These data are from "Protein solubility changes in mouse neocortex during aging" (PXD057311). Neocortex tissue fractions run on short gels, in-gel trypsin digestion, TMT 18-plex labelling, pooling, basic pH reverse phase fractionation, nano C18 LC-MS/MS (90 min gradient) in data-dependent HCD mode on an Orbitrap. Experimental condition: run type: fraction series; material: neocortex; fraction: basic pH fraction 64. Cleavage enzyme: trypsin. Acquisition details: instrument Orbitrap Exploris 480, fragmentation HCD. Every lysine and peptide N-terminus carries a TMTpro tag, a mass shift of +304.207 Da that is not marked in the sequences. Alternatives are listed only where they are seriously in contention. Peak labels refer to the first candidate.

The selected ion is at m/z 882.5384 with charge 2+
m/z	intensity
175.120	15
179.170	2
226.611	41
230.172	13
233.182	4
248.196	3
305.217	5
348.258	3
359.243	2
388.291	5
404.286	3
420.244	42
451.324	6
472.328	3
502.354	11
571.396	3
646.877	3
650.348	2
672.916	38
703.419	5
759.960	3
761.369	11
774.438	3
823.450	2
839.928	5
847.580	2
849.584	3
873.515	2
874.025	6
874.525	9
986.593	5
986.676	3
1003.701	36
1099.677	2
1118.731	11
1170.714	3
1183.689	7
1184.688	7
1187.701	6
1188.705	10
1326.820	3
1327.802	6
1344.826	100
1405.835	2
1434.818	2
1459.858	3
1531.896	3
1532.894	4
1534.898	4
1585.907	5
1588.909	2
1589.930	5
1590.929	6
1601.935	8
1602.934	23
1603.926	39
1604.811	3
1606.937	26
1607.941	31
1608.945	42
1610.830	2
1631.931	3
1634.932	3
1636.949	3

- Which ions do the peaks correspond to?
  175.12,y1 +R
359.24,y3 +LA
472.33,y4 +I
571.40,y5 +V
1003.70,y6 +K
502.35,y6++
1118.73,y7 +D
1344.83,y9 +PE
672.92,y9++
420.24,b1 +D
761.37,b4 +PED
646.88,b6++ +KV
1405.84,b7 +I
703.42,b7++
759.96,b8++ +L
986.68,y6-NH3
1326.82,y9-H2O
1327.80,y9-NH3
874.03,prec-NH3++
774.44,internal PEDK
986.59,internal PEDKVI
305.22,intact tag
874.53,prec-NH3++ M+1

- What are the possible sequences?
  DPEDKVILAR
Confidence: 99%